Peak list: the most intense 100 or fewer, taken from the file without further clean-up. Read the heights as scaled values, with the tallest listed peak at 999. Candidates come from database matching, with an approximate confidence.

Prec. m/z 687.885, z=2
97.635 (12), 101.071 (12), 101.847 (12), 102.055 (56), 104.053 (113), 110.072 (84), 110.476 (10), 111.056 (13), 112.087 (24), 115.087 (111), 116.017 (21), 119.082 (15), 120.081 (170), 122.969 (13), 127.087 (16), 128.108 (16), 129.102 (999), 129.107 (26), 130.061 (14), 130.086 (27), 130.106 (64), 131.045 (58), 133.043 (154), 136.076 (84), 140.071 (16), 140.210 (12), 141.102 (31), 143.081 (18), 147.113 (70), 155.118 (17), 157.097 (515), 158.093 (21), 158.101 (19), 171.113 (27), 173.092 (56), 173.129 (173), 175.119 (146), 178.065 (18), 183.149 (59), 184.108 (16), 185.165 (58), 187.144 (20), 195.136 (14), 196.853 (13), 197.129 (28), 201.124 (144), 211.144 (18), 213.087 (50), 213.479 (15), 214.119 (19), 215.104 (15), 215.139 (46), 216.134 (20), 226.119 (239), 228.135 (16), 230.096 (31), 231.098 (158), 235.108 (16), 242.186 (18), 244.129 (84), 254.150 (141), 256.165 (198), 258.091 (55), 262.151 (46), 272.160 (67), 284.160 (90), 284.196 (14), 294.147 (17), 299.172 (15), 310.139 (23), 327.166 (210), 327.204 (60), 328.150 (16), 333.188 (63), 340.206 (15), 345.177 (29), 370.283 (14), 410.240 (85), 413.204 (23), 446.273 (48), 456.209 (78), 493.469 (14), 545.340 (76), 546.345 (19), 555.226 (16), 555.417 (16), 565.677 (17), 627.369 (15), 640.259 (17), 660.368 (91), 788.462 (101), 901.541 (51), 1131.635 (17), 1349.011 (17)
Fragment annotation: 226.12 [b2-H2O], 327.17 [b3-H2O], 175.12 [y1], 254.15 [int(LAS-H2O)], 788.46 [y7], 660.37 [y6], 244.13 [b2], 456.21 [b4-H2O], 545.34 [y5], 272.16 [int(LAS)], 333.19 [y3], 131.05 [b1], 102.06 [immonium E], 901.54 [y8], 446.27 [y4], 262.15 [y2], 345.18 [b3], 112.09 [immonium R-NH3], 158.09 [y1-NH3], 216.13 [a2], 546.35 [y5 isotope], 1131.64 [y10], 284.20 [int(VLA)]
Top candidate: [+43.0058]-SLTEIKDVLASR
Conf.: 90%
PTMs: carbamylation on the N-terminus; Formula: C58H103N17O21; Monoisotopic mass: 1373.7514 Da; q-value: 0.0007; Protein match: DNA-directed RNA polymerase subunit alpha (rpoA, A0A191W6H6); Organism: Vibrio anguillarum; Measured neutral mass: 1373.755 Da

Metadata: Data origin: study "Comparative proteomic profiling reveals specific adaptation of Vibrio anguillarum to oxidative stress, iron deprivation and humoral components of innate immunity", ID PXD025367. Sampled organism(s): Vibrio anguillarum. The sample was digested using trypsin. Fragmentation was carried out by HCD, with Q Exactive as the instrument.